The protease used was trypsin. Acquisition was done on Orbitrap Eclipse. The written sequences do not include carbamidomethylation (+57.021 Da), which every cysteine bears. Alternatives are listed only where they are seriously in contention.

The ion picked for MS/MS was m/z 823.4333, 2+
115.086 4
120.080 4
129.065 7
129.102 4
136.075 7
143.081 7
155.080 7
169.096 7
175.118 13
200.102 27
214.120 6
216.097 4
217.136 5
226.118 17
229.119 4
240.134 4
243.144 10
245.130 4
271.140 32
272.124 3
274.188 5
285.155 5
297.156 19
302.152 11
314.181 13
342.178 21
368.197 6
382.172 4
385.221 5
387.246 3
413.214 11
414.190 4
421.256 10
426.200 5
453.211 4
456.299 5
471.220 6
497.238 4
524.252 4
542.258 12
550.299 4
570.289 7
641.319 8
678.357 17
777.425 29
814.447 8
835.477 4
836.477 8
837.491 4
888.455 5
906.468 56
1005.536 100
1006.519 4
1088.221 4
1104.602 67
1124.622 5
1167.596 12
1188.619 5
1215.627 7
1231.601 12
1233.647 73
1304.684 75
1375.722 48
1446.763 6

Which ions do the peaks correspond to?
[(175.118, "y1 +R"), (274.188, "y2 +V"), (421.256, "y3 +F"), (550.299, "y4 +E"), (678.357, "y5 +Q"), (777.425, "y6 +V"), (906.468, "y7 +E"), (1005.536, "y8 +V"), (1104.602, "y9 +V"), (1233.647, "y10 +E"), (1304.684, "y11 +A"), (1375.722, "y12 +A"), (1446.763, "y13 +A"), (129.065, "b2 +GA"), (200.102, "b3 +A"), (271.140, "b4 +A"), (342.178, "b5 +A"), (413.214, "b6 +A"), (542.258, "b7 +E"), (641.319, "b8 +V"), (888.455, "y7-18"), (1215.627, "y10-18"), (243.144, "a4"), (314.181, "a5"), (385.221, "a6"), (115.086, "int. AA-28"), (143.081, "int. AA"), (214.120, "int. AAA"), (229.119, "int. EV"), (272.124, "int. AAE"), (285.155, "int. AAAA"), (120.080, "imm F")]

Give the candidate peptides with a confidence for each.
GAAAAAEVVEVQEFVR
Probability: 99%